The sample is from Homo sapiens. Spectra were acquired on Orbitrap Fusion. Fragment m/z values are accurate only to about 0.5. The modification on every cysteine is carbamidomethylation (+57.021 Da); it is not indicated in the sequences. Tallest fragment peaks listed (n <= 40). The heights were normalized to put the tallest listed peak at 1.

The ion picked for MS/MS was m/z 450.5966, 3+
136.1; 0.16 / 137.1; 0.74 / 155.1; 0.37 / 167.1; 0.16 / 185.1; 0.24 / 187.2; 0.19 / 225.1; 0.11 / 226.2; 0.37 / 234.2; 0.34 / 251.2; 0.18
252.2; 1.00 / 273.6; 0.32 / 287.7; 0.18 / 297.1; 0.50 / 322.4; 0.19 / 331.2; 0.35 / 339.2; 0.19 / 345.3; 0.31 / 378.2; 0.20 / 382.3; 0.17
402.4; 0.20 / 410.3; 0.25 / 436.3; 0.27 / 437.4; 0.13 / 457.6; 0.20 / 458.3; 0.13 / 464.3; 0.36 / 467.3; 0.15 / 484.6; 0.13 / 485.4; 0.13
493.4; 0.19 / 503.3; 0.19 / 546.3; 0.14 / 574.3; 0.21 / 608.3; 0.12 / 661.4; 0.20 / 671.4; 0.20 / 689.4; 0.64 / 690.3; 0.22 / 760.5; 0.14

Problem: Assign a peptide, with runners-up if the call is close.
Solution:
1. R(+10)K(+8)AEADPQAIPK(+8), near certain, 99%

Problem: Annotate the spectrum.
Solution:
ion	m/z
y1-H2O	137.1
y1	155.1
y2-H2O	234.2
y2	252.2
b5 2+	287.7
y6 2+	331.2
b6 2+	345.3
y4	436.3
b8 2+	457.6
b9 2+	493.4
b4	503.3
y5-H2O or a5	546.3
b5	574.3
y6	661.4
b6-H2O	671.4
b6	689.4
b6 13C	690.3

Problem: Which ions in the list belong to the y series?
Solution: y1, y2, y4 and y6.